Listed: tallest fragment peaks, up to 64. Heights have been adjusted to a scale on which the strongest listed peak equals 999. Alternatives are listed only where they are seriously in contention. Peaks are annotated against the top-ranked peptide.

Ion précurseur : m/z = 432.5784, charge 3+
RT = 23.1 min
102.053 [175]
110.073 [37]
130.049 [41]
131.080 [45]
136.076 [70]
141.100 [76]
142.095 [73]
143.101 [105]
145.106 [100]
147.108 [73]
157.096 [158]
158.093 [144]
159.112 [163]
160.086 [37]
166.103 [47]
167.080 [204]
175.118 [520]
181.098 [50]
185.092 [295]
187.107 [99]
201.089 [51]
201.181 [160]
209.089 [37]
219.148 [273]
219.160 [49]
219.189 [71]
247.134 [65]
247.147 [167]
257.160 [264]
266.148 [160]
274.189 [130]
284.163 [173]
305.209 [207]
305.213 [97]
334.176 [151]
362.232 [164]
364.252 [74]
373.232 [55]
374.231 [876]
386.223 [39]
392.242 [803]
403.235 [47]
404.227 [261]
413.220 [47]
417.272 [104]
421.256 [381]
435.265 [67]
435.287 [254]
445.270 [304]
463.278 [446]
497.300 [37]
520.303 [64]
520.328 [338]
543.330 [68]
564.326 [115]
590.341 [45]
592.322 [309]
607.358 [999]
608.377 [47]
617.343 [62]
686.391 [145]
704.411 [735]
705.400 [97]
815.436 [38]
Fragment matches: 175.118 -> y1 +R; 274.189 -> y2 +V; 421.256 -> y3 +F; 520.328 -> y4 +V; 607.358 -> y5 +S; 704.411 -> y6 +P; 392.242 -> b1 +[iTRAQ8plex]-S; 463.278 -> b2 +A; 592.322 -> b3 +E; 158.093 -> y1-17; 257.160 -> y2-17; 404.227 -> y3-17; 590.341 -> y5-17; 686.391 -> y6-18; 815.436 -> y7-18; 445.270 -> b2-18; 364.252 -> a1; 435.287 -> a2; 564.326 -> a3; 157.096 -> int(PS-28); 159.112 -> int(SV-28); 167.080 -> int(PS-18); 185.092 -> int(PS); 187.107 -> int(SV); 201.089 -> int(AE); 334.176 -> int(SVF); 102.053 -> imm(E); 305.213 -> cleaved tag
Suggested sequence: [iTRAQ8plex]-SAEPSVFVR, 99%
Formula: C51[13C]7H94N15[15N]O17; Theoretical neutral mass: 1294.7188 Da; Error: -4.2 ppm; Backbone bonds with an ion: 8 of 8; Residues the ladder does not order: none

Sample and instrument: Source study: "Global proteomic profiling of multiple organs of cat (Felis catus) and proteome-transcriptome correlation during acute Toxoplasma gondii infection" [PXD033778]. The specimen is from Felis catus. Recorded for this sample: time: 7 days post-infection. Protein cleavage by trypsin. Instrument = TripleTOF 5600.